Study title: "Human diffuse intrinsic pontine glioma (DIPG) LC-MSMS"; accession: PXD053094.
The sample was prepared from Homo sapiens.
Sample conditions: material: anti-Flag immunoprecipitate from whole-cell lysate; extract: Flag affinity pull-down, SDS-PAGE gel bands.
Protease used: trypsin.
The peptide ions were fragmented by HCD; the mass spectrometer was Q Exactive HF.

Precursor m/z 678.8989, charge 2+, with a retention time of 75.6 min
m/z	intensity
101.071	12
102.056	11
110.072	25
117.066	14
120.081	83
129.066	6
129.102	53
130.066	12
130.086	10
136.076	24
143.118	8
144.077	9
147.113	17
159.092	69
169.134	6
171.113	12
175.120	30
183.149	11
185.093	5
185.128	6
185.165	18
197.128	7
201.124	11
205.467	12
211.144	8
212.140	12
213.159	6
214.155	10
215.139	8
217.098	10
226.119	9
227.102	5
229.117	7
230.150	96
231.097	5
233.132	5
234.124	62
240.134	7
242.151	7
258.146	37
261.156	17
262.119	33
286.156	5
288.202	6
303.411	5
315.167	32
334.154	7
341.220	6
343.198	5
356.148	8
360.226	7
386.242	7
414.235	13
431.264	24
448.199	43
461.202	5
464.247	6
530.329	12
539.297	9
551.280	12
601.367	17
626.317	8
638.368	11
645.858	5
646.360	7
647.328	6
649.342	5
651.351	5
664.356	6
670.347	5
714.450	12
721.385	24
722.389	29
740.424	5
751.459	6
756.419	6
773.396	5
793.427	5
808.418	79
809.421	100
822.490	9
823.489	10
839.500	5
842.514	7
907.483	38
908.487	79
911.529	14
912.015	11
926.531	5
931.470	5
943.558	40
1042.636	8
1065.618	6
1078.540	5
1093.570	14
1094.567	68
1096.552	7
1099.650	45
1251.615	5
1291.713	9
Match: (cam)-SLGVTQLAVAVNK
Assignment confidence: 0.60
Close rivals: something unlisted, 0.40
Observed mass: 1355.783 Da
Identified fragments: 101.07 immonium Q; 117.07 a1; 129.10 y1-H2O; 130.09 y1-NH3; 147.11 y1; 230.15 a2; 240.13 b2-H2O; 242.15 AVA internal; 258.15 b2; 261.16 y2; 315.17 b3; 341.22 AVAV internal; 343.20 y3-NH3; 360.23 y3; 386.24 a4; 414.24 b4; 431.26 y4; 530.33 y5; 601.37 y6; 626.32 b6-NH3; 714.45 y7; 756.42 b7; 842.51 y8; 926.53 b9; 943.56 y9; 1042.64 y10; 1099.65 y11